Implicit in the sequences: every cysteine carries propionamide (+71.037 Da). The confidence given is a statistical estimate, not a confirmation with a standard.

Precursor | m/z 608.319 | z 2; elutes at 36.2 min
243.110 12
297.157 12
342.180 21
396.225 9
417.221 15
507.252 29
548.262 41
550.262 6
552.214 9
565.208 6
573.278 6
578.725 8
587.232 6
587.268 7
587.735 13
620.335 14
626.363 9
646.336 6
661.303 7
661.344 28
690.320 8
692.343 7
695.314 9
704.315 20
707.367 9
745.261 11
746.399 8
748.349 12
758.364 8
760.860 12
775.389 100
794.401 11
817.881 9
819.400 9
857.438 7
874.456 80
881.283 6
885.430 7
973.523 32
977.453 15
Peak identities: 417.221: y3+, 548.262: y4+, 661.344: y5+, 775.389: y6+, 874.456: y7+, 973.523: y8+, 243.110: b3+, 342.180: b4+, 758.364: y6-NH3+, 857.438: y7-NH3+
Matches: {"GGQVVNLMNQR": "secure"}
Molecular formula: C49H86N18O16S
Bonds covered: 6 of 10
Species: Homo sapiens
Precursor neutral mass: 1214.623 Da

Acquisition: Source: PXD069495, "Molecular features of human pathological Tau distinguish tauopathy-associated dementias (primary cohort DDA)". Sample origin: Homo sapiens. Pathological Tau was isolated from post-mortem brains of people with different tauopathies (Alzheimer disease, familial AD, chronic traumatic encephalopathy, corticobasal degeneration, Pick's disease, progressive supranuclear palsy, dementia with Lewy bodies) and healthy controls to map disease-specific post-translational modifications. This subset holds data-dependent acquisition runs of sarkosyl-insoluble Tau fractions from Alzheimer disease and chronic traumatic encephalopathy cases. The sample: material: cerebral cortex; clinical group: Alzheimer disease; extract: sarkosyl-insoluble fraction. Cleavage enzyme: trypsin. Acquired on timsTOF Pro.